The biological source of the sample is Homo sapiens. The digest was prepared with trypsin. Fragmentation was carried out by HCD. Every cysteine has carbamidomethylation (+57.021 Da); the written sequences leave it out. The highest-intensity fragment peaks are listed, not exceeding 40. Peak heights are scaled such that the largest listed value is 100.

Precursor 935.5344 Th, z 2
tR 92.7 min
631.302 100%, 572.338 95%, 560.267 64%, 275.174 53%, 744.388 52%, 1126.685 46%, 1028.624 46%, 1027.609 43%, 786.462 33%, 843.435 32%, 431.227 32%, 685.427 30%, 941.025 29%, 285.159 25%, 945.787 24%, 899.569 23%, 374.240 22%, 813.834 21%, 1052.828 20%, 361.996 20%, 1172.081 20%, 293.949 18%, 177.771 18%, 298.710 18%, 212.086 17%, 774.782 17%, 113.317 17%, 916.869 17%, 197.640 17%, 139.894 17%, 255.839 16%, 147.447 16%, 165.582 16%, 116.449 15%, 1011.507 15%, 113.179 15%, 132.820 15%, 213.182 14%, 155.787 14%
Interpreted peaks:
  275.174 y2
  374.240 y3
  572.338 y5
  685.427 y6
  786.462 y7
  899.569 y8
  1027.609 y9
  1126.685 y10
  431.227 b3
  560.267 b4
  631.302 b5
  744.388 b6
  285.159 b2-18
Suggested sequence: (ac)-IFQEALVQITLPTVQK, firm, 99%
PTMs: acetylation on the N-terminus | Molecular formula: C87H144N20O25 | Monoisotopic mass: 1869.0612 Da | Share of listed intensity explained: 55% | Source protein: Protein Niban 1 (NIBAN1, Q9BZQ8) | Position in protein: 495-510 | Species: Homo sapiens